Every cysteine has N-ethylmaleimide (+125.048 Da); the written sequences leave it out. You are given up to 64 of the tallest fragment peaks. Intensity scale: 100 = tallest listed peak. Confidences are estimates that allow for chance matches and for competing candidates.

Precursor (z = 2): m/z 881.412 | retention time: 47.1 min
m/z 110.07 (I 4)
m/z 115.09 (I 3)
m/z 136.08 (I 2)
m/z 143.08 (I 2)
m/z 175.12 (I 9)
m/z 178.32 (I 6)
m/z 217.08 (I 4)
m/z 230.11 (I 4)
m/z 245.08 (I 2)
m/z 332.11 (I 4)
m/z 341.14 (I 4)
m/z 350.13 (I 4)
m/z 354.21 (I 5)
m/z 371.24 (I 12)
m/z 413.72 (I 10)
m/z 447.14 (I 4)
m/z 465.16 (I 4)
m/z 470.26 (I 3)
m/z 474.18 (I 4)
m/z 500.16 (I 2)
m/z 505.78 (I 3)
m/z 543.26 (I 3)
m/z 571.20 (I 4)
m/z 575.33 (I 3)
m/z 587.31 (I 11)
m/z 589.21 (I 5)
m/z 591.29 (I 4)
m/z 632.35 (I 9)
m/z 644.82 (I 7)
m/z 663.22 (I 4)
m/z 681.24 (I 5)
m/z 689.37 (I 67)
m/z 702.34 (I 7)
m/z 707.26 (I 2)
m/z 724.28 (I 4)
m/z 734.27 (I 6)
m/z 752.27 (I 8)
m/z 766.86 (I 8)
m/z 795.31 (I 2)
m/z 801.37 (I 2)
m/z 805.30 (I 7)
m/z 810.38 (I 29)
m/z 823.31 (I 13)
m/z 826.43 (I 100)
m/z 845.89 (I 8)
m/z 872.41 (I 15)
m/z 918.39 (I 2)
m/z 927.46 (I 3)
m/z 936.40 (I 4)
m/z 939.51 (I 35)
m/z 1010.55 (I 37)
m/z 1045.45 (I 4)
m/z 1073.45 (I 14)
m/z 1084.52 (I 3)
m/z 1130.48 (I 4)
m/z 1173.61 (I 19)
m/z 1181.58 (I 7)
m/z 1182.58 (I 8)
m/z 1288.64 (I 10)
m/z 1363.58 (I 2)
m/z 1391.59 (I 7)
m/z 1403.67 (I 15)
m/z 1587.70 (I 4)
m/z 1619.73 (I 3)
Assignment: AASEDDYAIHGGGFPVR 0.99
PTMs: none
Neutral mass: 1760.809 Da
Peptide ends: one end was not made by the enzyme
Peak labels: 175.12 y1 | 371.24 y3 | 575.33 y5 | 632.35 y6 | 689.37 y7 | 826.43 y8 | 413.72 y8++ | 939.51 y9 | 470.26 y9++ | 1010.55 y10 | 505.78 y10++ | 1173.61 y11 | 587.31 y11++ | 1288.64 y12 | 644.82 y12++ | 1403.67 y13 | 702.34 y13++ | 766.86 y14++ | 1619.73 y15 | 810.38 y15++ | 845.89 y16++ | 143.08 b2 | 230.11 b3 | 474.18 b5 | 589.21 b6 | 752.27 b7 | 823.31 b8 | 936.40 b9 | 1073.45 b10 | 1130.48 b11 | 1391.59 b14 | 1587.70 b16 | 354.21 y3-NH3 | 801.37 y15-H2O++ | 341.14 b4-H2O | 571.20 b6-H2O | 734.27 b7-H2O | 805.30 b8-H2O | 115.09 a2 | 724.28 a7 | 795.31 a8 | 1045.45 a10 | 1363.58 a14 | 872.41 p-H2O++ | 217.08 internal SE | 245.08 internal ED | 332.11 internal SED | 350.13 internal DYA | 447.14 internal SEDD | 465.16 internal DDYA | 110.07 immonium H | 136.08 immonium Y

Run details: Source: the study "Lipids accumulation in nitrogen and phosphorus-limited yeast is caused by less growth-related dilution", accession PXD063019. Species in the dataset: Yarrowia lipolytica and Rhodotorula toruloides. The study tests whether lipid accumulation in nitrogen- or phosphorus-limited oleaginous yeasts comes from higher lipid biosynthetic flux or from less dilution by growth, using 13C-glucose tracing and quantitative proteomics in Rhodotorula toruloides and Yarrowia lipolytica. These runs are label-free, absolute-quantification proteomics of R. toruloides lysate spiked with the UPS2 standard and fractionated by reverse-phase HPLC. Conditions of this sample: strain: IFO0880; material: cells; method: label-free data-dependent acquisition, Orbitrap Fusion Lumos. Protease for the digest: trypsin. Fragmentation type: HCD.